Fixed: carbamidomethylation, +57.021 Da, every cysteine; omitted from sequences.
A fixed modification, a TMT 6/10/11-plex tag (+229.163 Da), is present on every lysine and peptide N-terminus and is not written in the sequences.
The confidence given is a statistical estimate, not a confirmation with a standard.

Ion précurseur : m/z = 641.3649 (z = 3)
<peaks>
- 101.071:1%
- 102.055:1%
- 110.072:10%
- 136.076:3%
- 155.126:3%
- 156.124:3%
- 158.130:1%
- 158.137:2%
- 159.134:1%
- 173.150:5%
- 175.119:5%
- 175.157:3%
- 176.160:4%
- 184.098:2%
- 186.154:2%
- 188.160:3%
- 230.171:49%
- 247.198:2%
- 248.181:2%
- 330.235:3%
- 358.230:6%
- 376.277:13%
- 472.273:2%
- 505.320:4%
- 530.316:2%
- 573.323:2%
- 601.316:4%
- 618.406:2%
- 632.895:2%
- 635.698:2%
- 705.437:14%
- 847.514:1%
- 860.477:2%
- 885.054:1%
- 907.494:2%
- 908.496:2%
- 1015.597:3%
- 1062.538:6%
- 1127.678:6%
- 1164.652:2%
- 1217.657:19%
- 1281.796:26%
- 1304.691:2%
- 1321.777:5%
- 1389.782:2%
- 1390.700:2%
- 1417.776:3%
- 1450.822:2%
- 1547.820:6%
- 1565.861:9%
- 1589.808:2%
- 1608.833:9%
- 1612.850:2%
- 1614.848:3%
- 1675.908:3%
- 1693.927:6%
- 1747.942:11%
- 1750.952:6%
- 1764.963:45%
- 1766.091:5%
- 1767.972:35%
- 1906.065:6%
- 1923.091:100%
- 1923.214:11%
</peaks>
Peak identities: 376.277 (y1 +K); 505.320 (y2 +E); 618.406 (y3 +L); 705.437 (y4 +S); 907.494 (y6 +SD); 1321.777 (y8 +GK); 1450.822 (y9 +E); 358.230 (b1 +Q); 472.273 (b2 +N); 601.316 (b3 +E); 1015.597 (b5 +GK); 1217.657 (b7 +SD); 1304.691 (b8 +S); 1417.776 (b9 +L); 330.235 (a1); 573.323 (a3); 1389.782 (a9); 101.071 (imm. Q); 102.055 (imm. E); 230.171 (whole tag); 908.496 (y6 iso1)
Leading candidate: QNEGKSDSLEK
Est. probability: 99%
Other possibilities: nothing close
Modifications: only the fixed ones | Chemical formula: C73[13C]12H143N18[15N]3O28 | Calculated mass: 1921.0725 Da | Mass error: +0.2 ppm | Share of listed intensity explained: 28% | Backbone bonds with an ion: 8 of 10 | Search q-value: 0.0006 | Species: Homo sapiens | Neutral mass: 1921.073 Da | Order not fixed by the main ion series: G4-K5, S6-D7

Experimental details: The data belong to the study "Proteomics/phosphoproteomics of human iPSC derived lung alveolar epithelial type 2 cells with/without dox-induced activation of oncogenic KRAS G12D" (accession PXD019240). The sample was sourced from Homo sapiens. The sample: strain: iPSC line with NKX2-1 GFP and SFTPC tdTomato reporters; material: iPSC-derived alveolar epithelial type 2 cells; genotype: doxycycline-inducible KRAS G12D in AAVS1; extract: whole proteome; tmt mix: doxycycline vs vehicle. Cleavage enzyme: trypsin. Mass spectrometer used: Q Exactive HF-X. The peak lists were processed by MaxQuant, which moves fragments of known charge to their 1+ m/z.